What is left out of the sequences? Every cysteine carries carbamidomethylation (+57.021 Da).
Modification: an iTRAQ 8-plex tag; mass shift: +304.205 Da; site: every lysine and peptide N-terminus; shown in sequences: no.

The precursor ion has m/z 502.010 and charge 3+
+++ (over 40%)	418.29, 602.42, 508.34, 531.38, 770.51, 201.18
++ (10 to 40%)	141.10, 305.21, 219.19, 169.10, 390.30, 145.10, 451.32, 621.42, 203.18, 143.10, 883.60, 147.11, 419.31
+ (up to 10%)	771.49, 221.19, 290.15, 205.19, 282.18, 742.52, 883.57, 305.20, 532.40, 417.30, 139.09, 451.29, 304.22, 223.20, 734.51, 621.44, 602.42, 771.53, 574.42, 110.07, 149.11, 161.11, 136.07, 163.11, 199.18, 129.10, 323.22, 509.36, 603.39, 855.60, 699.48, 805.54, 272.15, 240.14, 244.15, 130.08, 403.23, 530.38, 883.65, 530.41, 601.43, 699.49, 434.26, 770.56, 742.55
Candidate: IIAPALIGK, 70%; or IIAPALLGK, 30%
These differ only by I and L, which have the same mass.
Neutral mass: 1503.008 Da
Peak assignments (best match):
| m/z | ion |
|---|---|
| 451.32 | y1 |
| 508.34 | y2 |
| 621.42 | y3 |
| 734.51 | y4 |
| 805.54 | y5 |
| 418.29 | b1 |
| 531.38 | b2 |
| 602.42 | b3 |
| 699.48 | b4 |
| 770.51 | b5 |
| 883.60 | b6 |
| 390.30 | a1 |
| 574.42 | a3 |
| 169.10 | internal AP |
| 282.18 | internal IAP |
| 305.21 | whole tag |

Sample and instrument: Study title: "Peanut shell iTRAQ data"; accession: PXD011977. The sample comes from Arachis hypogaea. Conditions of this sample: run type: fraction series; material: shell; extract: high-pH reversed-phase peptide fraction; itraq channels: mixed treatment conditions. Proteins were subjected to digestion with trypsin. Spectra from TripleTOF 5600.